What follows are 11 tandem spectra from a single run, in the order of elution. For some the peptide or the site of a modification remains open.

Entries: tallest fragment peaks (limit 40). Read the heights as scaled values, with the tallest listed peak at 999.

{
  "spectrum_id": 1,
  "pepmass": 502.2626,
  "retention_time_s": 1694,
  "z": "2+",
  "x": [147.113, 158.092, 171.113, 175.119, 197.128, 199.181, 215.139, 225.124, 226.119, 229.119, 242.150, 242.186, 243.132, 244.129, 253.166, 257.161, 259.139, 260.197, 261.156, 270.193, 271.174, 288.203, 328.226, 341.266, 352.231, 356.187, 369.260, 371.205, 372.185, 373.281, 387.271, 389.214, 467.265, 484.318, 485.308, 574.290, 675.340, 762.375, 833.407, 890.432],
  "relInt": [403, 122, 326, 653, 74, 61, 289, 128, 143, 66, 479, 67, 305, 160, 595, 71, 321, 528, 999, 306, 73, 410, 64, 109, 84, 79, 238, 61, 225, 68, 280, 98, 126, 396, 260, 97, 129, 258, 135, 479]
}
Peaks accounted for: 175.119 y1 | 574.290 y5 | 675.340 y6 | 762.375 y7 | 833.407 y8 | 890.432 y9 | 171.113 b2 | 242.150 b3 | 158.092 y1-NH3 | 372.185 internal TQAA
Peptide matches:
#1 IGASTQAAQ(deam)R - 60%
#2 IGASTQ(deam)AAQR - 35%

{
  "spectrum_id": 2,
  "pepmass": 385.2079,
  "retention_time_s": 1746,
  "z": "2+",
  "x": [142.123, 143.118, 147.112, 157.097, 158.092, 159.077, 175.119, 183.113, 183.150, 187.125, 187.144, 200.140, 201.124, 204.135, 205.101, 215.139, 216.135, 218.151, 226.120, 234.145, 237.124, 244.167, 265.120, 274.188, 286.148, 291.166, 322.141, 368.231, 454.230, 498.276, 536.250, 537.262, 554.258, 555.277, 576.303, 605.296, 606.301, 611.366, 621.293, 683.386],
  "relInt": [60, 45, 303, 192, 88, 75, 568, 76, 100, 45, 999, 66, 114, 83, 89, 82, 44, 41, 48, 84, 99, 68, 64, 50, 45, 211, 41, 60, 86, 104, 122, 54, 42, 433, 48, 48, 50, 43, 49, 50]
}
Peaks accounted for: 147.112 y1 | 234.145 y2 | 291.166 y3 | 454.230 y4 | 555.277 y5 | 215.139 b2 | 216.135 y2-H2O | 537.262 y5-H2O | 605.296 b6-H2O | 187.144 a2 | 237.124 internal TY-CO | 265.120 internal TY | 322.141 internal TYG
Peptide matches:
#1 TITYGSK - 99%
Elemental formula: C34H56N8O12 | Residues the ladder does not order: T1-I2

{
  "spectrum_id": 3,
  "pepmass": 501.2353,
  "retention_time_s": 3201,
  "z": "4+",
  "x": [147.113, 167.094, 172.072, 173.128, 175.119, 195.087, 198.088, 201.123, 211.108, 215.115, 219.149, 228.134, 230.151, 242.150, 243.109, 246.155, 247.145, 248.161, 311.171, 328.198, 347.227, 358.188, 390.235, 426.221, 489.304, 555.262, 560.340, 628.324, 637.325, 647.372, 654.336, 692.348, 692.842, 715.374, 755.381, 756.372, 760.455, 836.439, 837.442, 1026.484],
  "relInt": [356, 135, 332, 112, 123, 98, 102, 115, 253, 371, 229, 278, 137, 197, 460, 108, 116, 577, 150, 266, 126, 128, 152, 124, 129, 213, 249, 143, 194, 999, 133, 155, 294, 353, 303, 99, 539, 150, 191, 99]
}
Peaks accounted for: nothing assigned
Peptide matches: unassigned

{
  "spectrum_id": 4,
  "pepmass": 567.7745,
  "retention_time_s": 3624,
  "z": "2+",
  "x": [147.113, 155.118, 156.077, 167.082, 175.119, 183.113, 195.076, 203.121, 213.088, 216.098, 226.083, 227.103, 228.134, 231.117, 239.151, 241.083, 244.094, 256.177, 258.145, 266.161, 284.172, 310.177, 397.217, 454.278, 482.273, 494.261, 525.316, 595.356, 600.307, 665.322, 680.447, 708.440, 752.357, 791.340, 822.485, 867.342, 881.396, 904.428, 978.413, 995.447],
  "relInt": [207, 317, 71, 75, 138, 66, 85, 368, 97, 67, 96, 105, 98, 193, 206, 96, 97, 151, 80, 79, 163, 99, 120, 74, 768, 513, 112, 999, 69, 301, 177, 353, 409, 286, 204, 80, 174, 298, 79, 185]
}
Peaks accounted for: 147.113 y1 | 791.340 y7 | 904.428 y8 | 231.117 b2 | 258.145 y2-H2O | 203.121 a2
Peptide matches:
#1 VMIGES(fo)VDEK - 35%
#2 something else - 65%

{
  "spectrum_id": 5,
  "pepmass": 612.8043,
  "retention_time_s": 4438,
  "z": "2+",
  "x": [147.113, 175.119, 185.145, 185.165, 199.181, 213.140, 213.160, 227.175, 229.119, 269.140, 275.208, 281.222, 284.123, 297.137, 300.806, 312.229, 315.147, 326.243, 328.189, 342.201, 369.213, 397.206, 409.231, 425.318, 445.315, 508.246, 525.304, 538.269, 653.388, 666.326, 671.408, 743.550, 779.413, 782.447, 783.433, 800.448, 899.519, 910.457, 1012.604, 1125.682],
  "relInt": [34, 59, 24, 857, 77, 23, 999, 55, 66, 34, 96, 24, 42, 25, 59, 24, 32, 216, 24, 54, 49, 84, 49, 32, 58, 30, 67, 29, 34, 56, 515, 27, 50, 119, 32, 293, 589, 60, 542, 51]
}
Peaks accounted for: 175.119 y1 | 409.231 y3 | 538.269 y4 | 666.326 y5 | 779.413 y6 | 910.457 y7 | 315.147 b2 | 297.137 b2-H2O
Peptide matches:
#1 QWMIQEPHR - 85%
#2 something else - 15%
Elemental formula: C54H81N17O14S | Residues the ladder does not order: Q1-W2, P7-H8

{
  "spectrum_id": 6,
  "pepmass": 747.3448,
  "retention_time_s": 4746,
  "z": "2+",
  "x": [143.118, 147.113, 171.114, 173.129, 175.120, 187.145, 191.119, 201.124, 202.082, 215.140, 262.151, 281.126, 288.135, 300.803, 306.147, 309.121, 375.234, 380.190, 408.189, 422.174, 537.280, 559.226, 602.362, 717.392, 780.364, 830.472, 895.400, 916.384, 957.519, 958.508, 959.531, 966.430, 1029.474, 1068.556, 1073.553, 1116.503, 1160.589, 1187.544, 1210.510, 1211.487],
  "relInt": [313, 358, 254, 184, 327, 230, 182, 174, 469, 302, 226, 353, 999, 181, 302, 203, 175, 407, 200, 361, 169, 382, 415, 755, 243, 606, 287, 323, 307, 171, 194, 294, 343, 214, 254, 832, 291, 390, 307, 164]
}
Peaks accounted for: 175.120 y1 | 537.280 y4 | 780.364 y6 | 895.400 y7 | 966.430 y8 | 1210.510 y10 | 171.114 b2 | 143.118 a2
Peptide matches:
#1 GLIDEAN(deam)QDFTNR - 98%
Elemental formula: C62H96N18O25 | Residues the ladder does not order: G1-L2, D4-E5, Q8-D9, F10-N12

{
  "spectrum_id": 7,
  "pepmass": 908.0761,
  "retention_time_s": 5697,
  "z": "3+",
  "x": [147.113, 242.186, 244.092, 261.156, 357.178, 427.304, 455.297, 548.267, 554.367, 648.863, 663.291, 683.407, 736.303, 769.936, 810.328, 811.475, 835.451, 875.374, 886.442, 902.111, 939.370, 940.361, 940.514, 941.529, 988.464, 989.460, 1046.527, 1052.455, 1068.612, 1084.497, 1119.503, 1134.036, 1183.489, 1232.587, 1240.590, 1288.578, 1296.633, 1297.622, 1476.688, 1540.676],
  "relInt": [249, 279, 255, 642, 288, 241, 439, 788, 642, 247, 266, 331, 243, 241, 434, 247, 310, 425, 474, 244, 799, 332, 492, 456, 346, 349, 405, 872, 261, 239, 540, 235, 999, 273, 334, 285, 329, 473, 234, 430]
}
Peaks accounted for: 1288.578 y12 | 736.303 b7
Peptide matches:
#1 GFGSSYHPVC(cam)ELVC(cam)LENTHSSAGGR selected as M+1 - 55%
#2 something else - 45%

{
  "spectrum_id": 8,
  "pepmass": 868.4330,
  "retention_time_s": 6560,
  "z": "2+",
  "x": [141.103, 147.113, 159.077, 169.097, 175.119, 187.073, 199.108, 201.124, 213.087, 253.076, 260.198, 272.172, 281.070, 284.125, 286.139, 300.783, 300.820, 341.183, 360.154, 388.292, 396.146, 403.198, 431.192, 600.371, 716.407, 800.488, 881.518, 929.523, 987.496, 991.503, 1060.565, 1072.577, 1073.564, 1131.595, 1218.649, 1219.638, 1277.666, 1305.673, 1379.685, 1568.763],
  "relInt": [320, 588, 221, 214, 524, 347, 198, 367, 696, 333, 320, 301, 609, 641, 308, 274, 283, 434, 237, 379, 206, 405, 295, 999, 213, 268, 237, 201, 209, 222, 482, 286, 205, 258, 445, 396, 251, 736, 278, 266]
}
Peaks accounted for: 147.113 y1 | 260.198 y2 | 388.292 y3 | 600.371 y5 | 800.488 y7 | 929.523 y8 | 1060.565 y9 | 1218.649 y11 | 1305.673 y12 | 169.097 b2 | 284.125 b3 | 431.192 b4 | 141.103 a2 | 403.198 a4 | 159.077 internal SA | 201.124 internal SL | 213.087 internal PD | 341.183 internal PDK | 360.154 internal PDF
Peptide matches:
#1 APDFSSAMESLPDKLK - 99%
Elemental formula: C76H122N18O26S | Residues the ladder does not order: A1-P2, S6-A7, S10-L11, P12-D13

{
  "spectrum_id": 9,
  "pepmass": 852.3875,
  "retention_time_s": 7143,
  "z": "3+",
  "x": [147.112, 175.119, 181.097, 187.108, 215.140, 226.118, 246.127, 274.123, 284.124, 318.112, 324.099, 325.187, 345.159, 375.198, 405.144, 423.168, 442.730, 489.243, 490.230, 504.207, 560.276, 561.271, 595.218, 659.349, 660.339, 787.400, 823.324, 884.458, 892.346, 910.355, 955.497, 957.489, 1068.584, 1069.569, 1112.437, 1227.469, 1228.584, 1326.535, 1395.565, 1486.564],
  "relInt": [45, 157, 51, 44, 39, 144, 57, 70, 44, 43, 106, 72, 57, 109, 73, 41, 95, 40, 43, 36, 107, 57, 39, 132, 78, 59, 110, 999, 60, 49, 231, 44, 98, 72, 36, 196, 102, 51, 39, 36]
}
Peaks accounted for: 175.119 y1 | 375.198 y3 | 489.243 y4 | 560.276 y5 | 659.349 y6 | 787.400 y7 | 884.458 y8 | 442.730 y8^2 | 955.497 y9 | 1068.584 y10 | 324.099 b2 | 423.168 b3 | 595.218 b5 | 823.324 b7 | 910.355 b8 | 1112.437 b10 | 1227.469 b11 | 1326.535 b12 | 1486.564 b13 | 892.346 b8-H2O | 187.108 internal VS | 226.118 internal PQ | 246.127 internal C(cam)L-CO | 274.123 internal C(cam)L | 318.112 internal MAD | 325.187 internal PQV | 345.159 internal C(cam)LA | 405.144 internal SMAD
Peptide matches:
#1 YC(cam)VGDEVSMADVC(cam)LAPQVANAER selected as M+1 - 99%
Elemental formula: C105H168N30O38S3 | Residues the ladder does not order: Y1-C2, G4-D5, E6-V7, M9-A10, A21-E22

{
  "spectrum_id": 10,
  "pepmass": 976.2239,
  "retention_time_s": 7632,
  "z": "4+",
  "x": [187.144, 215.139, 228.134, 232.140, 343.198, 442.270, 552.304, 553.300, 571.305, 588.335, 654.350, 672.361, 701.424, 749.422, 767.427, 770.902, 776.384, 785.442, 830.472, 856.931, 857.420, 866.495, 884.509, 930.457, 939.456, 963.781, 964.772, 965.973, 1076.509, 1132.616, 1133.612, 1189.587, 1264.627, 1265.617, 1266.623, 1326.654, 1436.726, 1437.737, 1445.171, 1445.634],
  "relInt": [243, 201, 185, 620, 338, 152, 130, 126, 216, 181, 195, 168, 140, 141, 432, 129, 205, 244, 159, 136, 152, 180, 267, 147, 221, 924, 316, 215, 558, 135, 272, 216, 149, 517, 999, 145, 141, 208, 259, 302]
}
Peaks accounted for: 232.140 y2 | 776.384 y8 | 939.456 y9 | 1076.509 y10 | 1189.587 y11 | 1326.654 y12 | 770.902 y14^2 | 856.931 y16^2 | 930.457 y17^2 | 965.973 y18^2 | 1445.171 y27^2 | 963.781 y27^3 | 215.139 b2 | 343.198 b3 | 442.270 b4 | 571.305 b5 | 672.361 b6 | 785.442 b7 | 884.509 b8 | 553.300 b5-H2O | 654.350 b6-H2O | 767.427 b7-H2O | 866.495 b8-H2O | 187.144 a2 | 228.134 internal QV
Peptide matches:
#1 TLQVETLVQPPESC(cam)TESAAFGDTLHIHYTGSLADGR selected as M+1 - 98%
Elemental formula: C168H262N46O59S | Residues the ladder does not order: T1-L2, P10-A18, G21-D22, T23-L24, T29-D34, G35-R36

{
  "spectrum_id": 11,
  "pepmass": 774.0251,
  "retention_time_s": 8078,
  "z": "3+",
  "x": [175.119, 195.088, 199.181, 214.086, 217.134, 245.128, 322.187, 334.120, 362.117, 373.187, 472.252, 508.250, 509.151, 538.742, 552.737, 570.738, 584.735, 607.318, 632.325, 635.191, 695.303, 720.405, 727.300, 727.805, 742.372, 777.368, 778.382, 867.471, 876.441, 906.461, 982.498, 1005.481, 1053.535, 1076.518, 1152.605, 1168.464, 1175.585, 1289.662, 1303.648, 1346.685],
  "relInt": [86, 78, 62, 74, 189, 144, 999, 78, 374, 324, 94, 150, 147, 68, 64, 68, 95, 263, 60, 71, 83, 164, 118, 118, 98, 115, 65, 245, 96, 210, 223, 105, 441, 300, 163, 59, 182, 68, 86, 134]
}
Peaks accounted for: 175.119 y1 | 322.187 y2 | 508.250 y4 | 607.318 y5 | 720.405 y6 | 867.471 y7 | 982.498 y8 | 1053.535 y9 | 1152.605 y10 | 1289.662 y11 | 1346.685 y12 | 742.372 y13^2 | 906.461 y17^2 | 362.117 b3 | 509.151 b4 | 1168.464 b11 | 584.735 b11^2 | 727.300 b14^2 | 635.191 b6-H2O | 334.120 a3 | 195.088 internal HG | 727.805 b14^2 isotope
Peptide matches:
#1 C(pyrocam)AFM(ox)GSLAHGHVADFLVADFR - 70%
#2 something else - 30%

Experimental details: organism=Rattus norvegicus. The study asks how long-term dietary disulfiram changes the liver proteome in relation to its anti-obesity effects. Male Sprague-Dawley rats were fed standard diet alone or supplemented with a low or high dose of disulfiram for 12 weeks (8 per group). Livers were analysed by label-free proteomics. Sample conditions: strain: Sprague-Dawley; material: liver; treatment: disulfiram; dose: 100 mg/kg body weight; medium: standard diet; time: 12 weeks. The digest was prepared with trypsin. Fragmentation by HCD; spectra measured on Q Exactive.